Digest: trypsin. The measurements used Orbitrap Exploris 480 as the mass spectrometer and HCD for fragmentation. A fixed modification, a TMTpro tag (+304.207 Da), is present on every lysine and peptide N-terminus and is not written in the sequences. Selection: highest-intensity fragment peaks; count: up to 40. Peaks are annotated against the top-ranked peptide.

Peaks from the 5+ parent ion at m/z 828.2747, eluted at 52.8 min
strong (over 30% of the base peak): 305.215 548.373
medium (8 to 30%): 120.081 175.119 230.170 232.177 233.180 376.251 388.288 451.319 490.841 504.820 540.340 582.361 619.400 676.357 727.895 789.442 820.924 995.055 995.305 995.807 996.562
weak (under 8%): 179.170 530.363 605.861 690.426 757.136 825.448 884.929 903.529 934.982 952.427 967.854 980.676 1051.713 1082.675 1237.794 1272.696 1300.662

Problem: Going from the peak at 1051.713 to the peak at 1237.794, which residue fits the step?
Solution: The residue mass of tryptophan (W) is 186.079, which matches the gap of 186.081.

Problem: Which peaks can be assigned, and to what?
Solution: 451.319 = y1+ +K; 548.373 = y2+ +P; 980.676 = y3+ +K; 490.841 = y3++; 1051.713 = y4+ +A; 1237.794 = y5+ +W; 619.400 = y5++; 757.136 = y12+++; 376.251 = b1+ +A; 504.820 = b4++ +AKE; 540.340 = b5++ +A; 605.861 = b6++ +M; 727.895 = b8++ +ED; 820.924 = b10++ +GE; 934.982 = b12++ +ID; 530.363 = y2-H2O+; 690.426 = internal WAK; 305.215 = tag ion

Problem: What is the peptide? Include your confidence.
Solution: AAKEAMEDGEIDGNKVTLDWAKPK 0.99

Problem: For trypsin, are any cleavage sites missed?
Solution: It contains 2, located after K3 and K15.